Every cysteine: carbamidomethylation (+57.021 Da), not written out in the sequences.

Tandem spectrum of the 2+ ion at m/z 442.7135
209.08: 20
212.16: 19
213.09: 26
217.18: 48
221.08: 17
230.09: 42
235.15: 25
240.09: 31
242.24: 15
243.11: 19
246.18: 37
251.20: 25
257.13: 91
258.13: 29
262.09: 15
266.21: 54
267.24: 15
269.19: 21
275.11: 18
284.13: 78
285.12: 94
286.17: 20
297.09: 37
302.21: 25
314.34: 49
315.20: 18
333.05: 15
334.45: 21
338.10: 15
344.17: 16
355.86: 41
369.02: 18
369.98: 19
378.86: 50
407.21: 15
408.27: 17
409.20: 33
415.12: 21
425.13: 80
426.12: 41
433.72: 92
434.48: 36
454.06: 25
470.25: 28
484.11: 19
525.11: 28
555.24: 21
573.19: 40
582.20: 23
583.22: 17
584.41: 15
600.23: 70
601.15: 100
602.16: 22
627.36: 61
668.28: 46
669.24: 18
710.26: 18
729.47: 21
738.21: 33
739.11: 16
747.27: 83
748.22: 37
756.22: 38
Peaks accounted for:
| m/z | ion |
|---|---|
| 257.13 | a2 |
| 284.13 | y2 |
| 285.12 | b2 |
| 338.10 | b3-H2O |
| 415.12 | y3 |
| 433.72 | precursor-H2O++ |
| 470.25 | b4 |
| 600.23 | y5 |
| 601.15 | b5 |
| 602.16 | b5 13C |
| 738.21 | b6 |
| 739.11 | b6 13C |
| 747.27 | y6 |
| 748.22 | y6 13C |
Match: HFANMHK (99%)
Modifications: none | Precursor mass error: +0.2 ppm | Explained intensity: 36% | Backbone bonds with an ion: 5 of 6 | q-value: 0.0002 | Protein match: Uncharacterized ABC transporter ATP-binding protein YdbJ (ydbJ, P96605) | Protein positions: 101-107 | Protein's organism: Bacillus subtilis | Neutral mass: 883.412 Da

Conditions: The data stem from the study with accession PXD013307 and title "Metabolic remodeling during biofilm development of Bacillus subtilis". The sample material stems from Bacillus subtilis subsp. subtilis NCIB 3610 = ATCC 6051 = DSM 10. Recorded for this sample: strain: NCIB 3610; material: pellicle biofilm cells; time: 32 h. Proteins were proteolysed with trypsin. Fragmentation = HCD. Fragments were measured at unit resolution, so match them within 0.5 m/z.